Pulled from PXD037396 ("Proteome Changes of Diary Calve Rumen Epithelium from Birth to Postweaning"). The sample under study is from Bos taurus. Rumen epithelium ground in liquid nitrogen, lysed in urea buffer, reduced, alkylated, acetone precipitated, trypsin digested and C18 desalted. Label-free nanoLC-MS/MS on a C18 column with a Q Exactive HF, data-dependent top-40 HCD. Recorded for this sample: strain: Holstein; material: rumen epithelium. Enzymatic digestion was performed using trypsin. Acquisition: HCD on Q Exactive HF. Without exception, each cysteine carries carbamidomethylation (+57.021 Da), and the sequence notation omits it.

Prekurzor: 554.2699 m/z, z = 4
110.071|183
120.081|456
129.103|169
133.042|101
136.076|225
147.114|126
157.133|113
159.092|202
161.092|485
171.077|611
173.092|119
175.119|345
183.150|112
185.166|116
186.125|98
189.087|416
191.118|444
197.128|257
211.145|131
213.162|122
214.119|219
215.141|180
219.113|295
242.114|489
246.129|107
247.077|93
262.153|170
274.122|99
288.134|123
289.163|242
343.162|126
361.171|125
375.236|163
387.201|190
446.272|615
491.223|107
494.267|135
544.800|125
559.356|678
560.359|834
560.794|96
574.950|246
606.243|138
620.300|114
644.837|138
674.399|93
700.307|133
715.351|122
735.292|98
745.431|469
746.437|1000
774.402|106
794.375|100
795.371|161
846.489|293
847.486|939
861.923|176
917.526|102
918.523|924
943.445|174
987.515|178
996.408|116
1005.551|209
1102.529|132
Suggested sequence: AFLCPLICHN[+0.9840]GGVCVKPDR [90%]
Molecular formula: C95H152N28O27S3 | Explained intensity: 19% | Backbone bonds with an ion: 9 of 18 | Source protein: Latent-transforming growth factor beta-binding protein 4 (LTBP4, A0AAA9T4E5) | Protein's organism: Bos taurus | Measured neutral mass: 2213.050 Da | Order taken from the database: A1-F2, L3-C4, P5-I7, G11-V13, C14-K16, P17-D18
Assignments: 120.081 = immonium F, 191.118 = a2, 175.119 = y1, 219.113 = b2, 574.950 = y15 3+, 387.201 = y3, 110.071 = immonium H, 987.515 = y9, 861.923 = y15 2+, 700.307 = y12 2+, 1102.529 = y10, 620.300 = y11 2+, 774.402 = y6, 133.042 = immonium C(cam)